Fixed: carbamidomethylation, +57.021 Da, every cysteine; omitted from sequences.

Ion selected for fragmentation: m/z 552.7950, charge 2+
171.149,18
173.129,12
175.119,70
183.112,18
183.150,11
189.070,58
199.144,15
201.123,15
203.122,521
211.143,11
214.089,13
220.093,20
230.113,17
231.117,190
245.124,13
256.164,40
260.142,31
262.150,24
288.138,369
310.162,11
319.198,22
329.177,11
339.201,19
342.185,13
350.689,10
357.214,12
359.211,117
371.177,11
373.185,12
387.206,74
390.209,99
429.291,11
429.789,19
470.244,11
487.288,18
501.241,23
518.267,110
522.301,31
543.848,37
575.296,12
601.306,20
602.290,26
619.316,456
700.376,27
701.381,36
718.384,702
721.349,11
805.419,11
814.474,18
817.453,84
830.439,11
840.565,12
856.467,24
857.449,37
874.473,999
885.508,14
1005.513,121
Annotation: 175.12 y1 +R, 262.15 y2 +S, 390.21 y4 +GA, 518.27 y5 +Q, 619.32 y6 +T, 310.16 y6(2+), 718.38 y7 +V, 817.45 y8 +V, 874.47 y9 +G, 1005.51 y10 +M, 231.12 b2 +VM, 288.14 b3 +G, 387.21 b4 +V, 245.12 y2-NH3, 373.19 y4-NH3, 501.24 y5-NH3, 601.31 y6-H2O, 602.29 y6-NH3, 700.38 y7-H2O, 350.69 y7-H2O(2+), 856.47 y9-H2O, 857.45 y9-NH3, 203.12 a2, 260.14 a3, 359.21 a4, 171.15 int(VV-CO), 173.13 int(VT-CO), 183.11 int(VT-H2O), 189.07 int(MG), 199.14 int(VV), 201.12 int(VT), 230.11 int(TQ), 256.16 int(GVV), 357.21 int(GVVT)
Possible sequences:
1. VMGVVTQGASR: firm, 99%
PTMs: none
Mass error: -0.3 ppm
Bond coverage: 9 of 10
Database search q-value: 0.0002
Neutral mass: 1103.575 Da
Order taken from the database: G8-A9

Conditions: This sample is of Mustela nigripes origin. Sample details: material: semen (pooled by diet group); method: C18 nanoLC 60 min, Orbitrap Exploris 480, data-dependent acquisition. The protease here was trypsin.